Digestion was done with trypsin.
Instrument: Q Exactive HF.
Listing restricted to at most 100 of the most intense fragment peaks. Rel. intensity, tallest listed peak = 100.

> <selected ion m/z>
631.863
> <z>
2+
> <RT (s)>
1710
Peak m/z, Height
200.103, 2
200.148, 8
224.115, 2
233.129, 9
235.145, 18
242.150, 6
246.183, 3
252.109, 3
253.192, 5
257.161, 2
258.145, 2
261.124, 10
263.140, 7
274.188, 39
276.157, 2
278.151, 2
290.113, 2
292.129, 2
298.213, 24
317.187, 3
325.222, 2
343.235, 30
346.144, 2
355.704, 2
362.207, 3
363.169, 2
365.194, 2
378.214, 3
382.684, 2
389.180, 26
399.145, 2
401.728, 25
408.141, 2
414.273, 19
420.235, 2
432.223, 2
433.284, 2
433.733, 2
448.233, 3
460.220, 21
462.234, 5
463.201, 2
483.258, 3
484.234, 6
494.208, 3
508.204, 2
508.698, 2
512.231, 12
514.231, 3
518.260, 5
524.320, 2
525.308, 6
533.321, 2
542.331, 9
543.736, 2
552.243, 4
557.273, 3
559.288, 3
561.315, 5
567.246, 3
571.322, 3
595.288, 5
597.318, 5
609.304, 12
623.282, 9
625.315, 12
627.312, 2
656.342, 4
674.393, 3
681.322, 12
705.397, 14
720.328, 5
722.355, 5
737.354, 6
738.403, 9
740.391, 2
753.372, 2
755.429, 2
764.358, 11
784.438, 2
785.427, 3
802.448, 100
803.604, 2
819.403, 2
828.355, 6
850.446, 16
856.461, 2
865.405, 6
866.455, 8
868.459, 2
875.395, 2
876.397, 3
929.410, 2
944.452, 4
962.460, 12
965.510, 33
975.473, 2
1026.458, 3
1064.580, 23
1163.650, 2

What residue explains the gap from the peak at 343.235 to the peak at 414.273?
With a residue mass of 71.037, alanine (A) matches the gap of 71.038.

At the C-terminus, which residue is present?
Lysine (K)

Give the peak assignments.
246.183 y2 +VK | 343.235 y3 +P | 414.273 y4 +A | 542.331 y5 +Q | 705.397 y6 +Y | 802.448 y7 +P | 401.728 y7 2+ | 965.510 y8 +Y | 483.258 y8 2+ | 1064.580 y9 +V | 1163.650 y10 +V | 298.213 b3 +VVV | 325.222 y3-H2O | 525.308 y5-NH3 | 785.427 y7-NH3 | 362.207 VVY internal | 363.169 YQA internal | 389.180 PYQ internal | 460.220 PYQA internal | 552.243 YPYQ internal | 557.273 PYQAP internal | 656.342 PYQAPV internal

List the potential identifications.
VVVYPYQAPVK (confidence 0.99)

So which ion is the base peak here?
The m/z 802.448 peak is y7, meaning the last 7 residues (PYQAPVK), charge 1+.

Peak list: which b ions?
b3.

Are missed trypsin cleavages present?
Count: 0.

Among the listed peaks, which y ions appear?
y2, y3, y4, y5, y6, y7, y8, y9 and y10.